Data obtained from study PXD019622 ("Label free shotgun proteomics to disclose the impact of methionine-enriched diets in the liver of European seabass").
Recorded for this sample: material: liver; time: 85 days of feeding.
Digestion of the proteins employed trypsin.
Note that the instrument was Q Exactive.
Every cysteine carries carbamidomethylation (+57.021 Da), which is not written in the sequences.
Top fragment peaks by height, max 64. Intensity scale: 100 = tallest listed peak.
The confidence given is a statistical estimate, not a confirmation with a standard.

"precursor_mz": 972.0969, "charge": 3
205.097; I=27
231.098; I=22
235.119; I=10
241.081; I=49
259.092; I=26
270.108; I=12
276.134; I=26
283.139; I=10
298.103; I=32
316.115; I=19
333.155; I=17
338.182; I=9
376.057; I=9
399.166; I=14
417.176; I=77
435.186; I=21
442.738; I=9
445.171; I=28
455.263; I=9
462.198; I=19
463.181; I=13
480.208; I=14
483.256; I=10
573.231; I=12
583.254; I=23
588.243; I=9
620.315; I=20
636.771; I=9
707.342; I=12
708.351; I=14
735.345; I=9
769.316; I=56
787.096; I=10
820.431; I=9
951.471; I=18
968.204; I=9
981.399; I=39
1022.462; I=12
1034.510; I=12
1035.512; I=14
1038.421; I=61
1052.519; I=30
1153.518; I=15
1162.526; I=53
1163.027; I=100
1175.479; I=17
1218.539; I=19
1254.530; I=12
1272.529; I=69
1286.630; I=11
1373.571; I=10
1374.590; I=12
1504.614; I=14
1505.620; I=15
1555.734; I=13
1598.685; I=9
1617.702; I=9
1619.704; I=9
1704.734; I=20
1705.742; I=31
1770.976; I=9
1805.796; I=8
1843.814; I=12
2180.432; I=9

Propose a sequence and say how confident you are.
EEGFQPGGASLHSIMTPHGPDGECFEK
Certainty: secure
Other candidates: none

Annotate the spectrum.
y22^2 isotope 1163.027; y11 1272.529; y9 1038.421; y6 769.316; y22^2 1162.526; b2-H2O 241.081; y8 981.399; b3-H2O 298.103; y15 isotope 1705.742; b4-H2O 445.171; internal-GF 205.097; internal-FQ 276.134; b2 259.092; y4 583.254; a2 231.098; a4 435.186; y15 1704.734; b3 316.115; internal-EGFQ 462.198; y10 1175.479; internal-GFQ 333.155; y22-H2O^2 1153.518; y13 isotope 1505.620; y13 1504.614; b4 463.181; internal-GPD 270.108; b5-H2O 573.231; y11-H2O 1254.530; internal-PGGASL 483.256; internal-PH 235.119; y12 1373.571; internal-QPG 283.139; y14 1617.702; y11^2 636.771; internal-SLH 338.182; y10^2 588.243

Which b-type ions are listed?
b2, b3 and b4.

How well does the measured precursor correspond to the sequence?
Computed m/z 972.0972, giving -0.3 ppm error.